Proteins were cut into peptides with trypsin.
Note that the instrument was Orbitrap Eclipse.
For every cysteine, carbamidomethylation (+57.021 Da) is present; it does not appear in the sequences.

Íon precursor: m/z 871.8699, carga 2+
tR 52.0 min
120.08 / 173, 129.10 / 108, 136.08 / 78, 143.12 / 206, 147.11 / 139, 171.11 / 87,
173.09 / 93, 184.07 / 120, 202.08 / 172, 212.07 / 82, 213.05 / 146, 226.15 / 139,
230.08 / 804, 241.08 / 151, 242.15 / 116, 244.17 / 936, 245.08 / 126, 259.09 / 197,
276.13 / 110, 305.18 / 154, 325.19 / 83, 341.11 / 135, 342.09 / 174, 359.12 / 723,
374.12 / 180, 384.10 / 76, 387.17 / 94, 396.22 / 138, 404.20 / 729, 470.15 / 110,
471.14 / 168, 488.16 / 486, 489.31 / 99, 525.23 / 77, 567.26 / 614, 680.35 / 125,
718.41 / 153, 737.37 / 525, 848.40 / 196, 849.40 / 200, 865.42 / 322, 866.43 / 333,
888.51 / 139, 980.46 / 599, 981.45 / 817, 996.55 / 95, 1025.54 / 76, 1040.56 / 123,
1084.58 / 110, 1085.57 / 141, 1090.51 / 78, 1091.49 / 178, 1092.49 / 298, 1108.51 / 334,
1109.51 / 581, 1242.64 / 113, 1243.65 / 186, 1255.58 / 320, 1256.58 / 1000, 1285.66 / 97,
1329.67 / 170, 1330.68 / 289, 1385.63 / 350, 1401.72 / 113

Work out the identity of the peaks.
- imm F, 120.08
- y1-H2O, 129.10
- imm Y, 136.08
- int GI-CO, 143.12
- y1, 147.11
- int GI, 171.11
- a2, 202.08
- b2-H2O, 212.07
- b2-NH3, 213.05
- y2-H2O, 226.15
- b2, 230.08
- int EE-H2O, 241.08
- y2, 244.17
- int DE, 245.08
- int EE, 259.09
- int FQ, 276.13
- b3-H2O, 341.11
- b3-NH3, 342.09
- b3, 359.12
- int DEE, 374.12
- y3-NH3, 387.17
- y3, 404.20
- b4-H2O, 470.15
- b4-NH3, 471.14
- b4, 488.16
- y4, 567.26
- y5, 680.35
- y6, 737.37
- y7-NH3, 848.40
- y7-NH3 M+1, 849.40
- y7, 865.42
- y7 M+1, 866.43
- y8, 980.46
- y9-H2O, 1090.51
- y9-NH3, 1091.49
- y9, 1108.51
- y10, 1255.58

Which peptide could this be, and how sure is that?
1) NDEEFQDQGIYCPK - 99%

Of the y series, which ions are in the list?
y1, y2, y3, y4, y5, y6, y7, y8, y9 and y10.